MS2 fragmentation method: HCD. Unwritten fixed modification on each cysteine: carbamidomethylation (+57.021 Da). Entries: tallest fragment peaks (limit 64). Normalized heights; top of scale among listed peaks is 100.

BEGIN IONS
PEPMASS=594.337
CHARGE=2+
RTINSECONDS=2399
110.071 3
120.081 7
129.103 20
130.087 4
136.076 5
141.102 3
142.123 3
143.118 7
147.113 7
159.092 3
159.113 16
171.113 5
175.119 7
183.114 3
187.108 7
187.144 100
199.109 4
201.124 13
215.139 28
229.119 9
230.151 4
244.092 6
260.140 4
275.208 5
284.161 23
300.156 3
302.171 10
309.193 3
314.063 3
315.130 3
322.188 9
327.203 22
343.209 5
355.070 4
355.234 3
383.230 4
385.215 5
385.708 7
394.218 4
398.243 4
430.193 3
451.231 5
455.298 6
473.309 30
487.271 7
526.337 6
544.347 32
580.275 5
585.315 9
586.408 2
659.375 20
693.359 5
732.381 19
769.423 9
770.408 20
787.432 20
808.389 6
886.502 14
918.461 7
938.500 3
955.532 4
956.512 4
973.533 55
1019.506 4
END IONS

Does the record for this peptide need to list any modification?
No, there is none to report.

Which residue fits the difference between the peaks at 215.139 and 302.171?
Gap: 87.032 | Match: serine (S) | Residue mass: 87.032

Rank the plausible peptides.
TLSVQDAPTKK
Confidence: almost certain

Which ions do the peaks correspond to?
129.103: y1-H2O | 130.087: y1-NH3 | 147.113: y1 | 159.113: int SV-CO | 171.113: int PT-CO | 183.114: int LS-H2O | 187.108: int SV | 187.144: a2 | 199.109: int PT | 201.124: int LS | 215.139: b2 | 230.151: int TK | 244.092: int QD | 275.208: y2 | 284.161: b3-H2O | 302.171: b3 | 309.193: int PTK-H2O | 315.130: int QDA | 327.203: int PTK | 383.230: b4-H2O | 385.215: y7-H2O++ | 385.708: y7-NH3++ | 394.218: y7++ | 398.243: int APTK | 430.193: int SVQD | 455.298: y4-H2O | 473.309: y4 | 487.271: y9++ | 526.337: y5-H2O | 544.347: y5 | 659.375: y6 | 769.423: y7-H2O | 770.408: y7-NH3 | 787.432: y7 | 886.502: y8 | 955.532: y9-H2O | 956.512: y9-NH3 | 973.533: y9

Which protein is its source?
Microprocessor complex subunit DGCR8 (DGCR8, Q8WYQ5), residues 491 to 501.

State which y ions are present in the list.
y1, y2, y4, y5, y6, y7, y8 and y9.

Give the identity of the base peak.
The peak at m/z 187.144 belongs to a2, i.e. the first 2 residues (TL), charge 1+, minus CO.

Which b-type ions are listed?
b2 and b3.